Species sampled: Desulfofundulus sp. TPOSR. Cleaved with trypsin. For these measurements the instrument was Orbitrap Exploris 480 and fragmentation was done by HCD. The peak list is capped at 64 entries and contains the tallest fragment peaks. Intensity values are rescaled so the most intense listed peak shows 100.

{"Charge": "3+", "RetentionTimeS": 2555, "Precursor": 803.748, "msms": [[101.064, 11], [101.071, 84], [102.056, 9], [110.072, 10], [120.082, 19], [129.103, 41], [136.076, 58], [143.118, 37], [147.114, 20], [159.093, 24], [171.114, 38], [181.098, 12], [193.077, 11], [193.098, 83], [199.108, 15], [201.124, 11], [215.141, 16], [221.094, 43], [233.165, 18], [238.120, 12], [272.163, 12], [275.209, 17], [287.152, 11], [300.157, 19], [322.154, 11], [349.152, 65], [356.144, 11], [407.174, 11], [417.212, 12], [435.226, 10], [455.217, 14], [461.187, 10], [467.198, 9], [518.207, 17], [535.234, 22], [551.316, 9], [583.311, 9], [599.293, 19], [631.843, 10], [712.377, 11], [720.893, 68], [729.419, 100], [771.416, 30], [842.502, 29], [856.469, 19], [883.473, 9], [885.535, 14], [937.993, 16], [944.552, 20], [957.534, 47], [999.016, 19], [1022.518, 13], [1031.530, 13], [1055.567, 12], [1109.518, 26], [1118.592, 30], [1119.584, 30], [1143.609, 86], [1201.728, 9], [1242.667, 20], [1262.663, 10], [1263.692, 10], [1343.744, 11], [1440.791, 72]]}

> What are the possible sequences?
GYQWYGLTPTVWDIPEEVKK
Probability correct: 99%

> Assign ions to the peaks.
y1 at 147.11, y2 at 275.21, y6 at 729.42, y7 at 842.50, y8 at 957.53, y9 at 1143.61, y10 at 1242.67, y11 at 1343.74, y12 at 1440.79, y12++ at 720.89, y13++ at 771.42, y15++ at 856.47, y16++ at 937.99, b2 at 221.09, b3 at 349.15, b4 at 535.23, y1-H2O at 129.10, y12-NH3++ at 712.38, y17-NH3++ at 1022.52, b4-NH3 at 518.21, a2 at 193.10, internal-GL-CO at 143.12, internal-GL at 171.11, internal-TP-H2O at 181.10, internal-TP at 199.11, internal-TV at 201.12, internal-LT at 215.14, internal-GLT at 272.16, internal-TPT at 300.16, internal-PEE at 356.14, internal-WYG at 407.17, internal-YGLT at 435.23, internal-DIPE at 455.22, internal-PEEVK at 583.31, imm(Q) at 101.07, imm(E) at 102.06, imm(Y) at 136.08, imm(W) at 159.09

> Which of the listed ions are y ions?
y1, y2, y6, y7, y8, y9, y10, y11, y12, y13, y15 and y16.

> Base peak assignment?
Peak at m/z 729.419, assigned y6: the last 6 residues (PEEVKK), charge 1+.

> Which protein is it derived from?
BFD-like [2Fe-2S] binding domain-containing protein (SAMN02745219_01412, A0A1M6F9S6, Desulfofundulus thermosubterraneus), residues 157 to 176.

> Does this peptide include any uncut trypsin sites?
The missed-cleavage count is 1, with no cut after K19.